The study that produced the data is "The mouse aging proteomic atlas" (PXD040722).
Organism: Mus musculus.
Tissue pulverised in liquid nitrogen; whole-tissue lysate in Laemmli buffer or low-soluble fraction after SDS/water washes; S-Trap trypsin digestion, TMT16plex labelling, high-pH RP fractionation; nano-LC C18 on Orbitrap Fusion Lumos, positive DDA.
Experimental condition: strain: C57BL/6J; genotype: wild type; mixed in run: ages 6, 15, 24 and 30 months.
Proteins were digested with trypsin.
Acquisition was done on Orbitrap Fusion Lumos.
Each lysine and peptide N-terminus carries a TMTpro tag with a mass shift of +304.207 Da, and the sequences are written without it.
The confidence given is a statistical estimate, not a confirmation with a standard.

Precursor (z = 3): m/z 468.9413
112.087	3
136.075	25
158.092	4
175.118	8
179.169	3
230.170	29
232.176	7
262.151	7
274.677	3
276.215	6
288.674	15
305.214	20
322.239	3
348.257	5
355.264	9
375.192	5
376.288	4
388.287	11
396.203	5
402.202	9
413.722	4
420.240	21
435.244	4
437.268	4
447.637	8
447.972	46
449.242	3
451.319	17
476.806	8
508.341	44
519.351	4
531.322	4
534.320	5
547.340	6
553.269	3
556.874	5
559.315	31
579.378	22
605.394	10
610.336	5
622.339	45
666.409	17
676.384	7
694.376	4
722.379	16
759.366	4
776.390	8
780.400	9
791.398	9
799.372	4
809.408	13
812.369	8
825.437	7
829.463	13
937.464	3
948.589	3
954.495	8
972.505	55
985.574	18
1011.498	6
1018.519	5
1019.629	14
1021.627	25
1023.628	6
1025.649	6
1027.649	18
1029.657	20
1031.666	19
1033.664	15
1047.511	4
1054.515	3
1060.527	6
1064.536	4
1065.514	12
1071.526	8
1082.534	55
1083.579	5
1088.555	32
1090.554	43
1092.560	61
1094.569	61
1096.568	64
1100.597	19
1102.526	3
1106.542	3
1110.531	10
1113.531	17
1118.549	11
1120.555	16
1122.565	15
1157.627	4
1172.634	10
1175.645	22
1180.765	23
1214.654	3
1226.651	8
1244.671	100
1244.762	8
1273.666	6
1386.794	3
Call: DRYSAGK
Match confidence: 0.99
Alternative assignments: none close
Precursor error: +0.2 ppm
Explained intensity: 19%
Bonds covered: 6 of 6
Protein match: Probable ATP-dependent RNA helicase DDX5 (Ddx5, Q61656)
Position in protein: 495-501
Taxon: Mus musculus
Order taken from the database: none
Peaks accounted for: imm R-NH3 (112.087) | imm Y (136.075) | b2²⁺ (288.674) | intact tag (305.214) | b4²⁺ (413.722) | b1 (420.240) | b5²⁺ (449.242) | y1 (451.319) | y2 (508.341) | b2-NH3 (559.315) | y3 (579.378) | y4 (666.409) | b3-NH3 (722.379) | b4-NH3 (809.408) | b6-NH3 (937.464) | b6 (954.495) | y6 (985.574)